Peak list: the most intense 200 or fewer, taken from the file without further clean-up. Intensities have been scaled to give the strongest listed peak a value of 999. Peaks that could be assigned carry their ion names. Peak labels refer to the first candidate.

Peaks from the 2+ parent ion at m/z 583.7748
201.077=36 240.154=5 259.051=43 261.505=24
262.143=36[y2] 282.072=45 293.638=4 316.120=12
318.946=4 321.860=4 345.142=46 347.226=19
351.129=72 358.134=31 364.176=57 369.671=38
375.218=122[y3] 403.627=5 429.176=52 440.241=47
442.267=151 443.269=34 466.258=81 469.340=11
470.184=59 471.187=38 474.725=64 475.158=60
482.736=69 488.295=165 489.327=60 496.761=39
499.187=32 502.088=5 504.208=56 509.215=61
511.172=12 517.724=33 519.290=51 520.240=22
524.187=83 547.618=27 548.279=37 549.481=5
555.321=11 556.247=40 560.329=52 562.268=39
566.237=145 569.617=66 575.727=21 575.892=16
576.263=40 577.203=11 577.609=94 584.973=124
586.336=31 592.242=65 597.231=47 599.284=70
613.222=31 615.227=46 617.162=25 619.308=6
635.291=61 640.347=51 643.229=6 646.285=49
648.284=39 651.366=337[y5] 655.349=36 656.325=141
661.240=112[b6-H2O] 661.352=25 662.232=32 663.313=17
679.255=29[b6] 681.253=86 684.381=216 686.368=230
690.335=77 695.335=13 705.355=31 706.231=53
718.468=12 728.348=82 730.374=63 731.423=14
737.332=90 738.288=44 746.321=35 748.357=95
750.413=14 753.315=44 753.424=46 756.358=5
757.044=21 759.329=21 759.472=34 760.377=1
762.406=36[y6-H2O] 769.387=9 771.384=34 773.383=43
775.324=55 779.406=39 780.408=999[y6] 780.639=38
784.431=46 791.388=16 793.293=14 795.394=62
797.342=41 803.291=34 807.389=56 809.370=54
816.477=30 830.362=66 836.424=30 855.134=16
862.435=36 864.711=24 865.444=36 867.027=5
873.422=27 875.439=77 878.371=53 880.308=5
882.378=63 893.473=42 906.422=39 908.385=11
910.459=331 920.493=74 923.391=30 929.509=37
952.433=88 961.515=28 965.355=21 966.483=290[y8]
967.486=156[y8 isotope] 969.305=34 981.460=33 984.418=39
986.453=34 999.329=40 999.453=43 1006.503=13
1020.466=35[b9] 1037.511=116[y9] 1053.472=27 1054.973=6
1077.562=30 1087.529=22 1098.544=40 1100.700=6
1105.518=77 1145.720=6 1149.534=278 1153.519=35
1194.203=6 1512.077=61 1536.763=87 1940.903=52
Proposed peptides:
  EAGEEYIIDK [99%]
Modified residues: none
Formula: C51H79N11O20
Calculated monoisotopic mass: 1165.5503 Da
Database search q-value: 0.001
Taxon: Periconia digitata
Precursor neutral mass: 1165.535 Da
Termini: one end was not made by the enzyme

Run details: Sample from Periconia digitata. Sample details: strain: Y3 (CNCM I-4278); material: mycelium. The protein sample was treated with trypsin for digestion. MS/MS acquired on timsTOF Pro.